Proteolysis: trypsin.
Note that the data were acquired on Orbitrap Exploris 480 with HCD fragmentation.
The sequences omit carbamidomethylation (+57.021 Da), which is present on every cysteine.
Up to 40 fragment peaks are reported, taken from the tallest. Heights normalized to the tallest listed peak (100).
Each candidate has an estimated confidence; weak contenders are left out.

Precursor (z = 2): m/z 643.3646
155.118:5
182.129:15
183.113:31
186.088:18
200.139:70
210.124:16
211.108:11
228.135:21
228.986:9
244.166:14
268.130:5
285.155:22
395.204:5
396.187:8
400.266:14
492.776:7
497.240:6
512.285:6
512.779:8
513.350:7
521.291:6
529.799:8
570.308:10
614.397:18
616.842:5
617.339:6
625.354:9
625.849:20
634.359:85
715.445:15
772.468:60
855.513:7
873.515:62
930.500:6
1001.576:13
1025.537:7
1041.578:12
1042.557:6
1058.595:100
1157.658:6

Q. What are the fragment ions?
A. 186.088 [int(GQ)] | 200.139 [a2] | 210.124 [b2-H2O] | 211.108 [b2-NH3] | 228.135 [b2] | 244.166 [y2] | 268.130 [b3-NH3] | 285.155 [b3] | 395.204 [b4-H2O] | 396.187 [b4-NH3] | 400.266 [y3] | 492.776 [y9-NH3++] | 497.240 [b5-NH3] | 512.779 [b10-H2O++] | 513.350 [y4] | 521.291 [y10-NH3++] | 529.799 [y10++] | 570.308 [b11++] | 614.397 [y5] | 634.359 [p-H2O++] | 715.445 [y6] | 772.468 [y7] | 873.515 [y8] | 1001.576 [y9] | 1025.537 [b10-NH3] | 1041.578 [y10-NH3] | 1042.557 [b10] | 1058.595 [y10] | 1157.658 [y11]

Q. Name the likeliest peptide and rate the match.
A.
* QVGQTGTTIRPK [secure]

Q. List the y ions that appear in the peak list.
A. y2, y3, y4, y5, y6, y7, y8, y9, y10 and y11.

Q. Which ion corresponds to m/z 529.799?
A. The signal at m/z 529.799 corresponds to y10++, namely the last 10 residues (GQTGTTIRPK), charge 2+.

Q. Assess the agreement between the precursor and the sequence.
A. With a calculated m/z of 643.3648, the error comes to -0.3 ppm.